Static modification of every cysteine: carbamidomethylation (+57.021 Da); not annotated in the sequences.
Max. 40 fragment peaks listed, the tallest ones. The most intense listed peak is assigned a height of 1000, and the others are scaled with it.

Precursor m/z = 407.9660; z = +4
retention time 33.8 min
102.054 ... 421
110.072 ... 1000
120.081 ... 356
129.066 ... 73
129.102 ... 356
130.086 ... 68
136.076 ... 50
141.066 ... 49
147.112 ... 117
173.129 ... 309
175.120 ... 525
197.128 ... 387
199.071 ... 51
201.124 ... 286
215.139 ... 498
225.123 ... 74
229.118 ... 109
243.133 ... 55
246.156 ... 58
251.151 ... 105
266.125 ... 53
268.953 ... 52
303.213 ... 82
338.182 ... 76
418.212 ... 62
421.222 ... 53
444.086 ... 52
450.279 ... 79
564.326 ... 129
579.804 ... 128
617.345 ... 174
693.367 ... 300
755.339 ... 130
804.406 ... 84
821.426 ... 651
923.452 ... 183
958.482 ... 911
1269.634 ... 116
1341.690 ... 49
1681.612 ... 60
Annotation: 102.054 Imm-E | 110.072 Imm-H | 120.081 Imm-F | 175.120 y1 | 201.124 a2 | 215.139 internal EL-CO | 225.123 internal EL-H2O | 229.118 b2 | 243.133 internal EL | 251.151 internal LH | 266.125 internal HQ | 303.213 y2 | 338.182 y5-H2O^2 | 450.279 y3 | 564.326 y4 | 579.804 y9^2 | 693.367 y5 | 804.406 y6-NH3 | 821.426 y6 | 958.482 y7 | 1269.634 y10-H2O
Sequence: VELESLHQENFKR (99%)
Chemical formula: C71H113N21O23
Calculated mass: 1627.8318 Da
Error: +1.9 ppm
Matched intensity: 72%
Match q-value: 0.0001
Protein: ATP-dependent protease ATPase subunit HslU (hslU, A0A0B7GV17)
Location: 372-384
Precursor neutral mass: 1627.835 Da
Order not shown by the fragments: V1-E2, L3-E4, S5-L6

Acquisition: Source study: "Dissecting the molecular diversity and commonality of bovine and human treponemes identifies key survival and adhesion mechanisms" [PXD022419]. Sample details: material: cell pellet. Protease for the digest: trypsin. Data were collected on Q Exactive.